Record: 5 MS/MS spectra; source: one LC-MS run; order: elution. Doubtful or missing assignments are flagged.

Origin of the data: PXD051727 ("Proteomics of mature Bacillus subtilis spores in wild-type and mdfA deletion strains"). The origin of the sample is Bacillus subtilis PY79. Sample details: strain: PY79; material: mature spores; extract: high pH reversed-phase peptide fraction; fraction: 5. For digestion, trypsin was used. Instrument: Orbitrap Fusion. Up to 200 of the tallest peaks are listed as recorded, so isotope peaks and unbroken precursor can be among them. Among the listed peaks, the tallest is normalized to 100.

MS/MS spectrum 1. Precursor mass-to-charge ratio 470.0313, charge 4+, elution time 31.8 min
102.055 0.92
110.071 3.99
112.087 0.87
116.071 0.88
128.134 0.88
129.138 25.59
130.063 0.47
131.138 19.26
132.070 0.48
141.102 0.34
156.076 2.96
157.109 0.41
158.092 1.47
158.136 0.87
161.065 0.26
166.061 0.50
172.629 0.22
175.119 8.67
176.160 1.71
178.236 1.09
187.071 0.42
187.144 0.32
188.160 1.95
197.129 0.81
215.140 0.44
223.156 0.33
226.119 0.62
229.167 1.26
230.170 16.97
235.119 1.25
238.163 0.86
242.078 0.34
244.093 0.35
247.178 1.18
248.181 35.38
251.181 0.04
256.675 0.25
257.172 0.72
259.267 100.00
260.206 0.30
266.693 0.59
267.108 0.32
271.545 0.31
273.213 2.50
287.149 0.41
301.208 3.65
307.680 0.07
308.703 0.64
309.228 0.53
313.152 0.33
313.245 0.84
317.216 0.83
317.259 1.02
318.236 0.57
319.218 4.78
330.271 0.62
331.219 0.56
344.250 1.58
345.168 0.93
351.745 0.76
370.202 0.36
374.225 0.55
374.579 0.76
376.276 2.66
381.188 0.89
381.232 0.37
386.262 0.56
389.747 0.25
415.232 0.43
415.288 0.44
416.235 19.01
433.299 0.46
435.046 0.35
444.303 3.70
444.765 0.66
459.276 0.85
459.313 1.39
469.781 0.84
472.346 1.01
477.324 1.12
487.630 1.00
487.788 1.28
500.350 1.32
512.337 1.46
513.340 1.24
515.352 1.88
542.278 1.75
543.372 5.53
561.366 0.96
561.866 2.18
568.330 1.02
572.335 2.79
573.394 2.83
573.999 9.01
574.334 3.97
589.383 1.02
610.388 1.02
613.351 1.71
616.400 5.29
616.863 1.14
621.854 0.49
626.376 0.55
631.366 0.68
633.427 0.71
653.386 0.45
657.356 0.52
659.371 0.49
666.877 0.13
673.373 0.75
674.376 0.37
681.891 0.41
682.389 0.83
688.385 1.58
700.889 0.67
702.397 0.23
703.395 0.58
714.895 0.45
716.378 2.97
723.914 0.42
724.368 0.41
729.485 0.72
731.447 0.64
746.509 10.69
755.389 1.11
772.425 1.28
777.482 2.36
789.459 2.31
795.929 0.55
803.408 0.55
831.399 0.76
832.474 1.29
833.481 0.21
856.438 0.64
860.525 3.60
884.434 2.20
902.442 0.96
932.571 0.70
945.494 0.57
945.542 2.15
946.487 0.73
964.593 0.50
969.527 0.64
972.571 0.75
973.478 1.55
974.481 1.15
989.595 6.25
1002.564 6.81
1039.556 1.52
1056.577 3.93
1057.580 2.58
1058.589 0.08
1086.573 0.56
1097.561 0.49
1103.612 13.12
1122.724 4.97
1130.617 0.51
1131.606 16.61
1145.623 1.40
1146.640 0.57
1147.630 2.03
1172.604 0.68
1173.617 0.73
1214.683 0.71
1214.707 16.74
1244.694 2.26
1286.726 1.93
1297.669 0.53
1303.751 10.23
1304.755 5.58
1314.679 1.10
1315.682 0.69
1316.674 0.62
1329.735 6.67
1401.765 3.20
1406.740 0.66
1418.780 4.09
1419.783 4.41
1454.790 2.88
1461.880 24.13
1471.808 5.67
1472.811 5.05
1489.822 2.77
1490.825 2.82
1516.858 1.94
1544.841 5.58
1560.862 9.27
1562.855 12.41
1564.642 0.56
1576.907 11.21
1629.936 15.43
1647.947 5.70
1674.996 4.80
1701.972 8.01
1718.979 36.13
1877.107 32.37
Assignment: no peptide assigned

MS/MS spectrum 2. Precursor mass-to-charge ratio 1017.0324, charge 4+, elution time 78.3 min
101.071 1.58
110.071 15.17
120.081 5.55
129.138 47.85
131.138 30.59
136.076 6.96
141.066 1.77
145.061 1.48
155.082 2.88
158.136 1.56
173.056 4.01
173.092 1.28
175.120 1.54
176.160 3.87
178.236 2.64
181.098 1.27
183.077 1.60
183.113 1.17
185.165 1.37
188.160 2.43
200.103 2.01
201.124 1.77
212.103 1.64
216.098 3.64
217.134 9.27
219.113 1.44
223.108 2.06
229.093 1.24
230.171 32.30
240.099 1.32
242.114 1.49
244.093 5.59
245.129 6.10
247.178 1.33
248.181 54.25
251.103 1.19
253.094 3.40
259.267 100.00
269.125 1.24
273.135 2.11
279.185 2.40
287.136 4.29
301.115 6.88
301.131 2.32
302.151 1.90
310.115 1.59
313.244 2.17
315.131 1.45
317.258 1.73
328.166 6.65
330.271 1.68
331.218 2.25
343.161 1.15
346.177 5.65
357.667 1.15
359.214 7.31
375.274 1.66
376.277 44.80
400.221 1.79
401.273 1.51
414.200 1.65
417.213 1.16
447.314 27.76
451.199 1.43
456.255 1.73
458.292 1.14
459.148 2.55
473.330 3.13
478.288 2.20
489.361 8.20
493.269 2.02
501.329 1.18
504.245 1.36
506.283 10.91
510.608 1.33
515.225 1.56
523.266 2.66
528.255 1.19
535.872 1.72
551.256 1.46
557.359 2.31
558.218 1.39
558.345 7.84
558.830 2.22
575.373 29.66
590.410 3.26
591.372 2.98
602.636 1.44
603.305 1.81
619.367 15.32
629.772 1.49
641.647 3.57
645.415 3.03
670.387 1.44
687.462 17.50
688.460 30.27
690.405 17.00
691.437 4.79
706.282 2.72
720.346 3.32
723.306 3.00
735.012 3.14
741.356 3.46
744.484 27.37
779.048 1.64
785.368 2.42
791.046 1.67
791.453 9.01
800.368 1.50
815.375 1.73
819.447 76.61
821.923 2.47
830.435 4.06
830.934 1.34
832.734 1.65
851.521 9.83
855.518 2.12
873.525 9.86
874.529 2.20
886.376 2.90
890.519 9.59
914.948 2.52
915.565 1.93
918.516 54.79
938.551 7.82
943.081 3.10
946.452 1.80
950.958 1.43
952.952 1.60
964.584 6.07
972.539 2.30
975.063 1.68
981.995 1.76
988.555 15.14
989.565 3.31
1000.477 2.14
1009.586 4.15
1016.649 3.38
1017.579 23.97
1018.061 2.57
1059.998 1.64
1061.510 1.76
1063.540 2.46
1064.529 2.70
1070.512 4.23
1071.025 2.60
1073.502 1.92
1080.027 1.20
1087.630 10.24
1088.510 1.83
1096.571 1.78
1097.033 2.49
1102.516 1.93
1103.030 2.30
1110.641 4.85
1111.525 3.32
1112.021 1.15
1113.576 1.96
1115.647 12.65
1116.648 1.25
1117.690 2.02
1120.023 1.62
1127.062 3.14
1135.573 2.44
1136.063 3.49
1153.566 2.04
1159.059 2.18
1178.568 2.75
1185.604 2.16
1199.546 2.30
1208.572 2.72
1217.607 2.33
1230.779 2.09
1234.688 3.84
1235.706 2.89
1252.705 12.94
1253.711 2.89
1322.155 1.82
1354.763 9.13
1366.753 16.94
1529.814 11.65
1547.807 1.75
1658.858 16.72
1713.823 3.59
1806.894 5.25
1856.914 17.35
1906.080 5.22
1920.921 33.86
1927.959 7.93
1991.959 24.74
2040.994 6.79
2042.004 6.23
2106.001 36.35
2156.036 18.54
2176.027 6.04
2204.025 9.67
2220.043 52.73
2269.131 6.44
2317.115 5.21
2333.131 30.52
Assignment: [TMT6plex]-SAIANAEHN[Deamidated]YEMDAN[Deamidated]K[TMT6plex]LVISQAFVDEGPTLK[TMT6plex]
Est. probability: 35%
Other candidates: [TMT6plex]-SAIAN[Deamidated]AEHNYEMDAN[Deamidated]K[TMT6plex]LVISQAFVDEGPTLK[TMT6plex] (20%); [TMT6plex]-SAIAN[Deamidated]AEHN[Deamidated]YEMDANK[TMT6plex]LVISQAFVDEGPTLK[TMT6plex] (10%); [TMT6plex]-SAIANAEHN[Deamidated]YEMDANK[TMT6plex]LVISQ[Deamidated]AFVDEGPTLK[TMT6plex] (5%)
The peaks do not settle the modification site.
Fragment annotation, assuming the first:
101.071,imm. Q
110.071,imm. H
120.081,imm. F
129.138,tag reporter
131.138,tag reporter
136.076,imm. Y
230.171,intact tag
269.125,int(SQA-H2O)
287.136,int(SQA)
315.131,int(NAE)
376.277,y1+
400.221,int(ISQA)
473.330,a3+
489.361,y2+
501.329,b3+
590.410,y3+
687.462,y4+
744.484,y5+
855.518,y6-H2O+
873.525,y6+
874.529,y6+ 13C
988.555,y7+
989.565,y7+ 13C
1087.630,y8+
1234.688,y9+
1252.705,y19++
2333.131,b17+

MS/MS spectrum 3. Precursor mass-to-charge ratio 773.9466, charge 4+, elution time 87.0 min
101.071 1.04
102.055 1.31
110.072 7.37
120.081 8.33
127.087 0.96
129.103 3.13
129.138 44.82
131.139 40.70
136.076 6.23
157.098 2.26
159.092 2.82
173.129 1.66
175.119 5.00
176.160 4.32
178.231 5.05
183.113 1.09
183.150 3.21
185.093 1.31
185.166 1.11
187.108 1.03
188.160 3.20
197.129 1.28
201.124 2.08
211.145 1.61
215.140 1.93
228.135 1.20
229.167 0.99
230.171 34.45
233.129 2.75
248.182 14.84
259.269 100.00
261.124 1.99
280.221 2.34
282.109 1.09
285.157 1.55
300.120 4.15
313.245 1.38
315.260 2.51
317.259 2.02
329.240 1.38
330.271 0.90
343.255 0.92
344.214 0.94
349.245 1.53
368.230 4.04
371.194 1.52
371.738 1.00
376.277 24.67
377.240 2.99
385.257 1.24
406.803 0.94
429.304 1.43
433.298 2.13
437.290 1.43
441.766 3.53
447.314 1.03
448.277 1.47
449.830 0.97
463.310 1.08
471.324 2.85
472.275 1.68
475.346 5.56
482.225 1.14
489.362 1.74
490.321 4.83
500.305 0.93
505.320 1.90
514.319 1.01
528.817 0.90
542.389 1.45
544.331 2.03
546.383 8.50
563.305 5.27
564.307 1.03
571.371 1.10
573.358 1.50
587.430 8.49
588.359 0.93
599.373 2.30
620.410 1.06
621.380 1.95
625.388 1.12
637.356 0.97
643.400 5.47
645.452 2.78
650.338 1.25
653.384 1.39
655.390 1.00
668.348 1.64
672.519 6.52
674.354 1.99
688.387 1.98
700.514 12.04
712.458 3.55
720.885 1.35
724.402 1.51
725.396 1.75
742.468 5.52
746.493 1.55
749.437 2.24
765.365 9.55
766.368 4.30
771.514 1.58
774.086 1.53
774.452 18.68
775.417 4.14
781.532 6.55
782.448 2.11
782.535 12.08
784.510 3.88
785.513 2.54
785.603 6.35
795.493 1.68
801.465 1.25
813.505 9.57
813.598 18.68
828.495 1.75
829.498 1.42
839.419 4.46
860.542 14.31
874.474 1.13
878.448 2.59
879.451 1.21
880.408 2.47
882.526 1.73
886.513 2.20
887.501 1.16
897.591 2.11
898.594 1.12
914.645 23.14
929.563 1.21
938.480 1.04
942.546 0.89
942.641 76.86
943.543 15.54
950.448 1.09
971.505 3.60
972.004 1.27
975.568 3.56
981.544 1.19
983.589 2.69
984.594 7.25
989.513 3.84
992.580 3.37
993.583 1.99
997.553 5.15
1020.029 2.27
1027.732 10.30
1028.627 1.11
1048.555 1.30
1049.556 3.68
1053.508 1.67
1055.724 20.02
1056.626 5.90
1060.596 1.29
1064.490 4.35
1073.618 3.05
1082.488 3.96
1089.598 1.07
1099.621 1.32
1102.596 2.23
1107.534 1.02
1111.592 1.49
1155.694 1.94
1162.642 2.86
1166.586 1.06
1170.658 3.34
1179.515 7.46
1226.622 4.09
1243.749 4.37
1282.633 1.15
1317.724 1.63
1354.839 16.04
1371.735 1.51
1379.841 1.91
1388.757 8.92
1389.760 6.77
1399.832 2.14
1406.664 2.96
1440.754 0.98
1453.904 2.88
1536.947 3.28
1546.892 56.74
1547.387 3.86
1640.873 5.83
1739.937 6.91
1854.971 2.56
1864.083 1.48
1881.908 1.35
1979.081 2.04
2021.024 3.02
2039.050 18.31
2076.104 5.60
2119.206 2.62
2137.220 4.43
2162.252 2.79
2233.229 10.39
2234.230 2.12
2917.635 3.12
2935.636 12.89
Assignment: [TMT6plex]-K[TMT6plex]LLEIPSDVTVTLNDNNTVAVK[TMT6plex] plus a sodium ion in place of a proton (+21.982 Da), site not determined
Est. probability: 90%
Other candidates: none found
Fragment annotation:
102.055,imm. E
129.138,tag reporter
131.139,tag reporter
230.171,intact tag
282.109,int(PSD-H2O)
300.120,int(PSD)
376.277,y1+
463.310,b4-NH3++
475.346,y2+
546.383,y3+
587.430,b1+
620.410,b7++
645.452,y4+
672.519,a2+
700.514,b2+
746.493,y5+
785.603,a3+
813.598,b3+
860.542,y6+
914.645,a4+
942.641,b4+
1027.732,a5+
1055.724,b5+
1111.592,y8+
1354.839,b8+
1453.904,b9+
1536.947,b10-H2O+
1546.892,precursor++
1547.387,precursor++ 13C
2119.206,b15+

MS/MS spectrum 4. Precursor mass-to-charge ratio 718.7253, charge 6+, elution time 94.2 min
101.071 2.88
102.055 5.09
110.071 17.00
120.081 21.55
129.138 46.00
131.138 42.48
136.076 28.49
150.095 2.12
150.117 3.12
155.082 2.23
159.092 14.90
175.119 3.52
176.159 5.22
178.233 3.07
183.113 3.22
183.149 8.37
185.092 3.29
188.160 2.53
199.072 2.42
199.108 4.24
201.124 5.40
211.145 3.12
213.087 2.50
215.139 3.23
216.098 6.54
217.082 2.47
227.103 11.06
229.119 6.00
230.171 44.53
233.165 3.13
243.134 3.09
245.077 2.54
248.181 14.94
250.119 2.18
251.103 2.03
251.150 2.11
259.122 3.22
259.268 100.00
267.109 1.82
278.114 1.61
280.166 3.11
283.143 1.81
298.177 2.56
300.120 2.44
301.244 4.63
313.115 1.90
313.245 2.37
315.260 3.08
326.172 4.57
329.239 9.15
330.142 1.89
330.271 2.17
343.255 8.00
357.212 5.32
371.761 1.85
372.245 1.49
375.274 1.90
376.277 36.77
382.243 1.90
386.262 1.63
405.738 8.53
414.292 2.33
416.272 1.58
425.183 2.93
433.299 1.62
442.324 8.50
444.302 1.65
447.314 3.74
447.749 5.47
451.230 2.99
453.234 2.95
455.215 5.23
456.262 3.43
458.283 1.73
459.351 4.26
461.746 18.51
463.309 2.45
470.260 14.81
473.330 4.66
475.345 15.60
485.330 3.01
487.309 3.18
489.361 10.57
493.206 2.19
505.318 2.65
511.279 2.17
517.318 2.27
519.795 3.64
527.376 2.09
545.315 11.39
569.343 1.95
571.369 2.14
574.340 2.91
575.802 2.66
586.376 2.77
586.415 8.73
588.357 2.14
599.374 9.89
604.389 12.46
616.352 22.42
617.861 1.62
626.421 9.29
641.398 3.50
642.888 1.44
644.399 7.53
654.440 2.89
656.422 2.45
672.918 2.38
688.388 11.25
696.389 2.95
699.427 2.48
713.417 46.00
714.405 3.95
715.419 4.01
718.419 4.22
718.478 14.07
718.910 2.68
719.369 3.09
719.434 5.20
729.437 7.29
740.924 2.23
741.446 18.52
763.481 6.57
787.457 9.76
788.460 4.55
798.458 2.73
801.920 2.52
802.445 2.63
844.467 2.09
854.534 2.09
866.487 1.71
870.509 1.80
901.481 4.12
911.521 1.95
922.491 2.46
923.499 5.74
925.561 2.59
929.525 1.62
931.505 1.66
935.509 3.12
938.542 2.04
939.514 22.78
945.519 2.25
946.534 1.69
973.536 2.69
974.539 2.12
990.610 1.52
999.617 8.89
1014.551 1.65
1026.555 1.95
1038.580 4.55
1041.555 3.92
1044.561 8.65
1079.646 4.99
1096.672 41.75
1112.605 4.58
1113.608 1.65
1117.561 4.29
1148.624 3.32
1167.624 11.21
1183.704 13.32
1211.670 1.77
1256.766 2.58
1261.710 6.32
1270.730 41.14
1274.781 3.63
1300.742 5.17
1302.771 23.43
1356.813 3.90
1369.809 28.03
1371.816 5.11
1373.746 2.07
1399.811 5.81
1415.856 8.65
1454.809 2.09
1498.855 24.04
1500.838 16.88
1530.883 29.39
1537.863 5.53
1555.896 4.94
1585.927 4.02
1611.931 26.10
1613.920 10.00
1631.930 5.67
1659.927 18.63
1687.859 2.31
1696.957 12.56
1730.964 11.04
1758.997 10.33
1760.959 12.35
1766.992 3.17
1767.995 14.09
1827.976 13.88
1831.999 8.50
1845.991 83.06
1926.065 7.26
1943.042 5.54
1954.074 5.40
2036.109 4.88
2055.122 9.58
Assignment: [TMT6plex]-VSEALSEK[TMT6plex]LDEADPISQNYFLEVSSPGAERPLK[TMT6plex] via the M+1 peak
Est. probability: 95%
Other candidates: none found
Fragment annotation:
101.071,imm. Q
102.055,imm. E
120.081,imm. F
129.138,tag reporter
131.138,tag reporter
136.076,imm. Y
155.082,int(PG)
183.113,int(LS-H2O)
183.149,int(PI-CO)
185.092,int(SP)
199.072,int(SE-H2O)
201.124,int(LS)
211.145,int(PI)
213.087,int(DP)
215.139,int(LE-CO)
216.098,int(SQ)
217.082,int(SE)
229.119,int(LD)
230.171,intact tag
243.134,int(LE)
245.077,int(DE)
250.119,int(NY-CO)
278.114,int(NY)
280.166,int(PIS-H2O)
298.177,int(PIS)
301.244,a1+
326.172,int(DPI)
329.239,b1+
330.142,int(SQN)
371.761,y4++
376.277,y1+
416.272,b2+
425.183,int(NYF)
487.309,int(EK[TMT6plex])
489.361,y2+
493.206,int(SQNY)
517.318,a3+
545.315,b3+
574.340,int(SEK[TMT6plex])
586.376,int(K[TMT6plex]LD)
586.415,y3+
588.357,a4+
616.352,b4+
642.888,b8-H2O++
699.427,b9-H2O++
715.419,int(EK[TMT6plex]LD)
729.437,b5+
740.924,y12-H2O++
798.458,b6-H2O+
854.534,y5-NH3+
923.499,b13++
945.519,b7+
999.617,y7+
1079.646,y8-NH3+
1096.672,y8+
1183.704,y9+
1270.730,y10+
1274.781,a8+
1302.771,b8+
1369.809,y11+
1415.856,b9+
1498.855,y12+
1530.883,b10+
1611.931,y13+
1631.930,a11+
1659.927,b11+
1730.964,b12+
1758.997,y14+
1827.976,b13-H2O+
1845.991,b13+
1943.042,b14+
2036.109,y16+

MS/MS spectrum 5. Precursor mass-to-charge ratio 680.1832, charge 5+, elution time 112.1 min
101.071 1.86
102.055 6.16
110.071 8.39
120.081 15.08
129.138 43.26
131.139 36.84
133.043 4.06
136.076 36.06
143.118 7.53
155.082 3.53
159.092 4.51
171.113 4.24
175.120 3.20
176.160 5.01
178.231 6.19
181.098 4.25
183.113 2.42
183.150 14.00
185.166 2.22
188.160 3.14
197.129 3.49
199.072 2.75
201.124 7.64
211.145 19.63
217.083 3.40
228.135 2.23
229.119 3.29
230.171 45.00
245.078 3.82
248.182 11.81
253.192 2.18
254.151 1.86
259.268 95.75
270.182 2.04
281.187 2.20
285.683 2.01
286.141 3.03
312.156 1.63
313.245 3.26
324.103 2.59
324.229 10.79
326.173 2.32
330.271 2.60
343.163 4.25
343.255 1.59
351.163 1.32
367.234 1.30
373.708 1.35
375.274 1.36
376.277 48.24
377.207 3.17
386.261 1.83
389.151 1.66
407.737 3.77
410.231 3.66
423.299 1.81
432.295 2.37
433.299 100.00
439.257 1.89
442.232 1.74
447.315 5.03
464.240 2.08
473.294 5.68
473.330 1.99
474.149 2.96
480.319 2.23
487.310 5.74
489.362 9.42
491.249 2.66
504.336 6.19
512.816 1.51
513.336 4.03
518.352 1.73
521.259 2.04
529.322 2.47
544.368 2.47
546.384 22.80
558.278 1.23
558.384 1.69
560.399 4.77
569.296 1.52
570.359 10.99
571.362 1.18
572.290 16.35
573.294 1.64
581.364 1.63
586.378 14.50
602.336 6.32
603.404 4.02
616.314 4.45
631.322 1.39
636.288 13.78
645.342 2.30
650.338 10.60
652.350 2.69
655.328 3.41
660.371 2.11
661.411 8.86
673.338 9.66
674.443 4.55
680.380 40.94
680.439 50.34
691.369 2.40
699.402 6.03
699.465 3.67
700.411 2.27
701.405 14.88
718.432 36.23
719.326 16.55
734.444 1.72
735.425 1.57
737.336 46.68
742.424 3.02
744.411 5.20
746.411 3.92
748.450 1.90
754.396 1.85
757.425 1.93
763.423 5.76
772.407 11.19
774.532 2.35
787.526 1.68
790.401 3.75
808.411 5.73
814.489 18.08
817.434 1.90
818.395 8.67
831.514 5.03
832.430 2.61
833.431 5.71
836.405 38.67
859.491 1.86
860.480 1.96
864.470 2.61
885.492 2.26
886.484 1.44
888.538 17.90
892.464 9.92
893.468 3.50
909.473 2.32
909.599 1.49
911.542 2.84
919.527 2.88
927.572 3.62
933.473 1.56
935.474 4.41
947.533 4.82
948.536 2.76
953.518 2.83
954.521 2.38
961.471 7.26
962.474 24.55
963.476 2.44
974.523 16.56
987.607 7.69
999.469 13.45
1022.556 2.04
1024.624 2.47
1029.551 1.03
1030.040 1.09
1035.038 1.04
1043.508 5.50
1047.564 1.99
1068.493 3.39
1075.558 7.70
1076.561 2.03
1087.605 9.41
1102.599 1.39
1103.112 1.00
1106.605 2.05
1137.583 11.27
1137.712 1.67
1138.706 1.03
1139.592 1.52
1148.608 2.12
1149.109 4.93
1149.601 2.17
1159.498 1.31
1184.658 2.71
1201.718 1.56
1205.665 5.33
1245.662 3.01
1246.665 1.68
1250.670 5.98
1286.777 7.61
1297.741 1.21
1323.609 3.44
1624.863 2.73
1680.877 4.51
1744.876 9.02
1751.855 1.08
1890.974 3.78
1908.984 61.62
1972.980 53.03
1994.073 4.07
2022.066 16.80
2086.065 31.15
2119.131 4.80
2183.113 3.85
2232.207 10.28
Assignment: [TMT6plex]-M[Oxidation]SGDTVYC[Carbamidomethyl]LDK[TMT6plex]LDLPLIVGIGDIGK[TMT6plex] via the M+1 peak
Est. probability: 99%
Other candidates: none found
Fragment annotation:
129.138,tag reporter
131.139,tag reporter
133.043,imm. C(cam)
136.076,imm. Y
143.118,int(GI-CO)
171.113,int(GI)
183.113,int(TV-H2O)
183.150,int(LP-CO)
199.072,int(DT-H2O)
201.124,int(TV)
211.145,int(LP)
217.083,int(DT)
228.135,int(GIG)
229.119,int(LD)
230.171,intact tag
270.182,int(IVG)
286.141,int(IGD)
324.103,int(YC[Carbamidomethyl])
324.229,int(LPL)
326.173,int(DLP)
343.163,int(GIGD)
376.277,y1+
377.207,b1+
389.151,int(C[Carbamidomethyl]LD)
423.299,int(PLIV)
433.299,y2+
439.257,int(LDLP)
464.240,b2+
473.294,int(DK[TMT6plex])
480.319,int(PLIVG)
521.259,b3+
546.384,y3+
572.290,b4-CH4SO+
573.294,b4-CH4SO+ 13C
586.378,int(LDK[TMT6plex])
636.288,b4+
661.411,y4+
673.338,b5-CH4SO+
699.465,int(LDK[TMT6plex]L)
701.405,y5-NH3+
718.432,y5+
719.326,b5-H2O+
737.336,b5+
746.411,int(C[Carbamidomethyl]LDK[TMT6plex])
772.407,b6-CH4SO+
808.411,a6+
814.489,y6-NH3+
818.395,b6-H2O+
831.514,y6+
836.405,b6+
888.538,y7+
935.474,b7-CH4SO+
987.607,y8+
999.469,b7+
1139.592,b16-H2O++
1148.608,b16++
1149.109,b16++ 13C
1149.601,b16++ 13C2
1159.498,b8+
1323.609,b10-CH4SO+
1680.877,b11-CH4SO+
1744.876,b11+
1908.984,b13-CH4SO+
1972.980,b13+
2022.066,b14-CH4SO+
2086.065,b14+
2119.131,b15-CH4SO+
2183.113,b15+
2232.207,b16-CH4SO+